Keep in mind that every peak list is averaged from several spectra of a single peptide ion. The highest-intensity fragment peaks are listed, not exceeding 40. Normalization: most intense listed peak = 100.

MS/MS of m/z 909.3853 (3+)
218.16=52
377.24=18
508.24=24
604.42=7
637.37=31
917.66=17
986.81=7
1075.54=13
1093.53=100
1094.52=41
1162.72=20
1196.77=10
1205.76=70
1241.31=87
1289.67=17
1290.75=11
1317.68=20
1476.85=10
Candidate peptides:
* NMASDMNEELDRQVPLMDEMDDK (confidence 90%)
PTMs: none
Calculated monoisotopic mass: 2725.1340 Da
Explained intensity: 85%
Peak assignments:
  218.16 a2
  377.24 y3
  508.24 y4
  637.37 y5
  917.66 y15^2+
  1075.54 y9-18
  1093.53 y9
  1094.52 y9 13C
  1196.77 y20-18^2+
  1205.76 y20^2+
  1241.31 y21^2+
  1476.85 y12

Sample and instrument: The sample was sourced from Zea mays. The experiment used HCD for fragmentation. Fragments were measured at unit resolution, so match them within 0.5 m/z.